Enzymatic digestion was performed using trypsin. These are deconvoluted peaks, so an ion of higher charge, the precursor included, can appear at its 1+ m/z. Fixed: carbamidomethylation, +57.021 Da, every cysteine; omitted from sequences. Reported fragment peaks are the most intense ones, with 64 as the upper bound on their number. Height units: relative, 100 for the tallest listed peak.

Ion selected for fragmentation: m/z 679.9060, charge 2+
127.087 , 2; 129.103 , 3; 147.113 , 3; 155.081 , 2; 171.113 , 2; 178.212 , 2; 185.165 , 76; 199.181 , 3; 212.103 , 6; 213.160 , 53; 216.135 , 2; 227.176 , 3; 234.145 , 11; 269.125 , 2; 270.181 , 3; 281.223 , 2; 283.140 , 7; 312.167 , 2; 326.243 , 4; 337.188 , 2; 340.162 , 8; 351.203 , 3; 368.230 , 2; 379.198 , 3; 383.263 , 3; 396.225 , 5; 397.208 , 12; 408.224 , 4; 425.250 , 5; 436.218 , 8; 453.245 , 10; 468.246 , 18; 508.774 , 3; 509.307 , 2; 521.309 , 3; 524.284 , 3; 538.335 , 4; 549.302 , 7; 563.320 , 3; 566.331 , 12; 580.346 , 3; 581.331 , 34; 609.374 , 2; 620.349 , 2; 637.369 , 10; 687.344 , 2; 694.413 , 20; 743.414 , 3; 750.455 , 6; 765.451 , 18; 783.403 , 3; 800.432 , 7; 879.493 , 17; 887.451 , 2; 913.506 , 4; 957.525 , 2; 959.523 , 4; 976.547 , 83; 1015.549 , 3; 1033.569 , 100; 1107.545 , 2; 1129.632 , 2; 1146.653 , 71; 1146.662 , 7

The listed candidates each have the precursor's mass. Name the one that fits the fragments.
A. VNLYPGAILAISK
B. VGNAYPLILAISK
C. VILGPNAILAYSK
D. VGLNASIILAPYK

C - VILGPNAILAYSK.

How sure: confident, 99%
Matched peaks: 127.087 -> int GP-CO, 129.103 -> y1-H2O, 147.113 -> y1, 155.081 -> int GP, 171.113 -> int LG, 185.165 -> a2, 199.181 -> int IL-CO, 212.103 -> int PN, 213.160 -> b2, 216.135 -> y2-H2O, 227.176 -> int IL, 234.145 -> y2, 269.125 -> int GPN, 283.140 -> int PNA, 326.243 -> b3, 340.162 -> int GPNA, 379.198 -> y3-H2O, 383.263 -> b4, 396.225 -> int PNAI, 397.208 -> y3, 468.246 -> y4, 508.774 -> y10-NH3 2+, 509.307 -> int PNAIL, 563.320 -> y5-H2O, 580.346 -> int PNAILA, 581.331 -> y5, 694.413 -> y6, 765.451 -> y7, 879.493 -> y8, 959.523 -> y9-NH3, 976.547 -> y9, 1015.549 -> y10-H2O, 1033.569 -> y10, 1129.632 -> y11-NH3, 1146.653 -> y11